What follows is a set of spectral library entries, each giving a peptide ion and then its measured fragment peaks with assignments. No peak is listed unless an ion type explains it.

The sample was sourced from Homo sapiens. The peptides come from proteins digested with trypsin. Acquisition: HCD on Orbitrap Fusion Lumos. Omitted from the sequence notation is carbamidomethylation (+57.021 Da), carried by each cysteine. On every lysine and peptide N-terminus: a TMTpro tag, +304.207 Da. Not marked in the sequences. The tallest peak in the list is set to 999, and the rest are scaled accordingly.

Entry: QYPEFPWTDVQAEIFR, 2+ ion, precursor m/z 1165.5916
120.080	24	imm F
175.119	130	y1
227.102	57	internal PE
228.134	26	internal VQ
256.144	40	internal PW-CO
284.139	72	internal PW
305.160	58	y2-NH3
305.214	97	intact tag
322.187	60	y2
329.145	35	internal QAE
374.170	44	internal PEF
385.186	45	internal PWT
405.278	226	a1
418.243	29	y3-NH3
428.213	28	internal VQAE
433.273	919	b1
435.270	158	y3
500.213	178	internal PWTD
564.313	51	y4
568.341	300	a2
596.336	451	b2
599.281	59	internal PWTDV
635.349	99	y5
727.340	57	internal PWTDVQ
746.382	27	y6-NH3
763.408	85	y6
794.435	62	a4
822.431	219	b4
862.476	999	y7
941.503	146	a5
960.475	40	y8-NH3
969.498	288	b5
977.501	119	y8
1078.550	131	y9
1252.630	28	b7
1264.629	88	y10
1344.654	46	y11-NH3
1361.680	741	y11
1468.703	44	b9
1508.749	384	y12
1619.784	32	y13-H2O
1637.792	93	y13
1716.835	31	y14-H2O
1717.815	39	y14-NH3
1734.842	873	y14
1879.894	27	y15-H2O
1897.905	260	y15
Posterior probability: 0.99